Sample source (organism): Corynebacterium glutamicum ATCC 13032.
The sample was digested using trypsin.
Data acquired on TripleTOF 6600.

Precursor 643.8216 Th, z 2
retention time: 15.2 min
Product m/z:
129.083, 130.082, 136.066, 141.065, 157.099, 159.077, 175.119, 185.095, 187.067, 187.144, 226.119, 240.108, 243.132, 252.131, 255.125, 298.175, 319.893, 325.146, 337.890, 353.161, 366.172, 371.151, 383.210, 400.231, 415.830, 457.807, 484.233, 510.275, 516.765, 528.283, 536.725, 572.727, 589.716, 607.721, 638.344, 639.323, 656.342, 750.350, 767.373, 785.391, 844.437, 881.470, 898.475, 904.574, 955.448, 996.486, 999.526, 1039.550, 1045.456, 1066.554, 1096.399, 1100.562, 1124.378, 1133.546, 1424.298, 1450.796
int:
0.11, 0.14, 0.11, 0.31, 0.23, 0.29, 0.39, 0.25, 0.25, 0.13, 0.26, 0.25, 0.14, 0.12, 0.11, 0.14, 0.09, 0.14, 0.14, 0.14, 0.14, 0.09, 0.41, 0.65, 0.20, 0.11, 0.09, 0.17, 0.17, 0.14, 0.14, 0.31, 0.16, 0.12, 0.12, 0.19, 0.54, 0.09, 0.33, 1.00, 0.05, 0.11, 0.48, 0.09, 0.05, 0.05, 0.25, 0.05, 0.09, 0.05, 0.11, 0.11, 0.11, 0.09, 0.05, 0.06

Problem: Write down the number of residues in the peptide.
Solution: It has 11 residues.

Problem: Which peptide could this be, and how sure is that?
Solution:
  GETTLEQQPQR: very high

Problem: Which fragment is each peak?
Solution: y6 785.391, y3 400.231, y5 656.342, y7 898.475, y3-NH3 383.210, y1 175.119, y6-H2O 767.373, a2 159.077, internal-QP 226.119, y8 999.526, y5-NH3 639.323, y4-H2O 510.275, internal-LE 243.132, y4 528.283, y9 1100.562, b4-H2O 371.151, b5-H2O 484.233

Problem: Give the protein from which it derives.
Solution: ABC-type Fe3+-siderophores transport systems, periplasmic components (Cgl3075, Q8NL74), residues 55 to 65.

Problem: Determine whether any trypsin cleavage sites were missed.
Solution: None.

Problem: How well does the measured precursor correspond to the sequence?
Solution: By calculation the m/z is 643.8204, which means an error of +1.9 ppm.